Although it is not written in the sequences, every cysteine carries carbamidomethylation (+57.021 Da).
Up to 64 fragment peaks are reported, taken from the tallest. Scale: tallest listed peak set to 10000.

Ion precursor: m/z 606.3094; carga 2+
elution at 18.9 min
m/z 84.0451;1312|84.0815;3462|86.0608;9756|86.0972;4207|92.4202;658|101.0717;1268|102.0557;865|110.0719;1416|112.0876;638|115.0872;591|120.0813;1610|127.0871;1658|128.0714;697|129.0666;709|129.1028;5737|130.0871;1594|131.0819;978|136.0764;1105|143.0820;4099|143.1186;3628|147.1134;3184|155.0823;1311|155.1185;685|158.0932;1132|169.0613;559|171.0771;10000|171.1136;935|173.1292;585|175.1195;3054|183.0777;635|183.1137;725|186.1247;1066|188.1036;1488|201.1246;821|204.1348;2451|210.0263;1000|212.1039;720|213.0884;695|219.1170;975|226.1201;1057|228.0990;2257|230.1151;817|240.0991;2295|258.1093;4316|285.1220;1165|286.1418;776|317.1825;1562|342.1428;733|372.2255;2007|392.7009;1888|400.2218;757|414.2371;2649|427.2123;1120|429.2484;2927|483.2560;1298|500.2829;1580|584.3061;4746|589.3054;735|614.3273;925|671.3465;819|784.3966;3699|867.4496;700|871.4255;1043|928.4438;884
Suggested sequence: GLP[Oxidation]GSP[Oxidation]GNAGPAGK
Certainty: 0.90
Chemical formula: C50H82N16O19 | Calculated monoisotopic mass: 1210.5942 Da | Cleavages seen: 11 of 13 | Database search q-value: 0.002 | Taxon: Cavia porcellus
Peak annotations: 84.0815 is immonium K-NH3; 86.0972 is immonium L/I; 129.1028 is y1-H2O; 130.0871 is y1-NH3; 143.1186 is a2; 147.1134 is y1; 171.1136 is b2; 186.1247 is y2-H2O; 204.1348 is y2; 226.1201 is int. AGP; 240.0991 is int. P[Oxidation]GS-H2O; 258.1093 is int. P[Oxidation]GS; 285.1220 is int. P[Oxidation]GN; 372.2255 is y4; 392.7009 is y9²⁺; 427.2123 is y10-H2O²⁺; 429.2484 is y5; 483.2560 is y6-NH3; 500.2829 is y6; 614.3273 is y7; 671.3465 is y8; 784.3966 is y9; 871.4255 is y10; 928.4438 is y11

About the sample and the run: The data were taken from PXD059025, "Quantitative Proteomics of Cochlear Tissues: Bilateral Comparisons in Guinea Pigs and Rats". Organisms in this study: Rattus norvegicus and Cavia porcellus. Conditions of this sample: run type: fraction series; material: cochlea (whole tissue); health: healthy; extract: SDS-PAGE in-gel trypsin digest; fraction: gel slice 2. The protease used was trypsin. The measurements used Q Exactive as the mass spectrometer and HCD for fragmentation.